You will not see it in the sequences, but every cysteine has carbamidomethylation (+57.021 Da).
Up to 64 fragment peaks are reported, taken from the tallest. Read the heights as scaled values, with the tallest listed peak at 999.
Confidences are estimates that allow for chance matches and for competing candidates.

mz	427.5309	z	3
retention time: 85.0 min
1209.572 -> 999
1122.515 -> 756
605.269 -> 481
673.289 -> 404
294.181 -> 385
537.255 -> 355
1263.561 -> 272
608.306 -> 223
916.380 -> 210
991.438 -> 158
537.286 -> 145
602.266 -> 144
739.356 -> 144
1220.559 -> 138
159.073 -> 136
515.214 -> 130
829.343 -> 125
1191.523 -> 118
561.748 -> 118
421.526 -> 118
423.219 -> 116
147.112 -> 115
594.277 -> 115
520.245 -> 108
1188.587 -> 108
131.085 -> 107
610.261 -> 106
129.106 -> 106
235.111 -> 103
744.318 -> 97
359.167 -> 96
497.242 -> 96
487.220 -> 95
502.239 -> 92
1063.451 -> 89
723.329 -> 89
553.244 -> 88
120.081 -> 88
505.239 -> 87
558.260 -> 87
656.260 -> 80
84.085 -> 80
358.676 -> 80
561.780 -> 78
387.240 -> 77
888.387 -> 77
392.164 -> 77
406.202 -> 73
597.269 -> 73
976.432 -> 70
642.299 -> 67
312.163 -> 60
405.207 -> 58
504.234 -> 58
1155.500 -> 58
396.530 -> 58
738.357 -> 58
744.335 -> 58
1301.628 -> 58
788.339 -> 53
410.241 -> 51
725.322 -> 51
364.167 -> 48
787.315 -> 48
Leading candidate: ASERNDANEFK 0.99
PTMs: none; Formula: C52H81N17O21; Precursor mass error: -6.6 ppm; Intensity explained: 51%; Bonds covered: 9 of 10
Peaks accounted for: 120.08 is F immonium; 147.11 is y1; 294.18 is y2; 405.21 is y3-H2O; 406.20 is y3-NH3; 421.53 is precursor-H2O^3+; 423.22 is y3; 497.24 is y8^2+; 520.25 is y4-NH3; 553.24 is y9-NH3^2+; 558.26 is b5; 605.27 is y10^2+; 608.31 is y5; 656.26 is b6-NH3; 673.29 is b6; 723.33 is y6; 744.34 is b7; 976.43 is y8-NH3; 1122.52 is y9; 1191.52 is y10-H2O; 1209.57 is y10

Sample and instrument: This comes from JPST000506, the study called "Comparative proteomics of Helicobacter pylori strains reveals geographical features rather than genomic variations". Sample details: organism: Helicobacter pylori. The sample was digested using trypsin.